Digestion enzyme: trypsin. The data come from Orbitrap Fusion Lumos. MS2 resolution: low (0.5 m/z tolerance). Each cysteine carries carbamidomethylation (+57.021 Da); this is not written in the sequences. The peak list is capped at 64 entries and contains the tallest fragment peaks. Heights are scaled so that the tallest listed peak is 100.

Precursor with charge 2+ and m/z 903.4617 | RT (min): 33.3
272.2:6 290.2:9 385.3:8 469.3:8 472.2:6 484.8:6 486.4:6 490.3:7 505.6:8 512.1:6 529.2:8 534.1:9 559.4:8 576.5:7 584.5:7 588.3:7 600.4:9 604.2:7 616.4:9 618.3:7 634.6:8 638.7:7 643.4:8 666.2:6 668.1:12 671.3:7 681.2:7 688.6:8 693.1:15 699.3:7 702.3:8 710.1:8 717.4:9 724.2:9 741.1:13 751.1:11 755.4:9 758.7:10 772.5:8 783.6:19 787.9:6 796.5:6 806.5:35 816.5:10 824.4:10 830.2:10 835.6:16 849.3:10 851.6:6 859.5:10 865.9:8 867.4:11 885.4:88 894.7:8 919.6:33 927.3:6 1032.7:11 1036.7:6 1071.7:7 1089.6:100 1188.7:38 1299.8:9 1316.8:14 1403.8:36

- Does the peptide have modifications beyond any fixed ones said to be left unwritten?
  No modifications to list.

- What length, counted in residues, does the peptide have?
  The peptide is 18 residues long.

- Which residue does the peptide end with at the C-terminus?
  Lysine, i.e. K.

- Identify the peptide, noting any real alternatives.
  * SDSISQVGLLGDESGTIK, probability 0.99

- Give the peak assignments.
  272.2 is b3-H2O | 290.2 is b3 | 385.3 is b4-H2O | 472.2 is b5-H2O | 490.3 is b5 | 505.6 is y5 | 600.4 is b6-H2O | 616.4 is y6-H2O | 618.3 is b6 | 634.6 is y6 | 699.3 is b7-H2O | 717.4 is b7 | 806.5 is y8 | 859.5 is a9 | 894.7 is precursor-H2O(2+) | 919.6 is y9 | 1032.7 is y10 | 1071.7 is y11-H2O | 1089.6 is y11 | 1188.7 is y12 | 1299.8 is y13-NH3 | 1316.8 is y13 | 1403.8 is y14

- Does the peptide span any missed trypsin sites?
  It has none.

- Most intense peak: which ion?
  m/z 1089.6 is labelled y11, which refers to the last 11 residues (GLLGDESGTIK), charge 1+.

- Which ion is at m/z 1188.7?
  Peak at m/z 1188.7, assigned y12: the last 12 residues (VGLLGDESGTIK), charge 1+.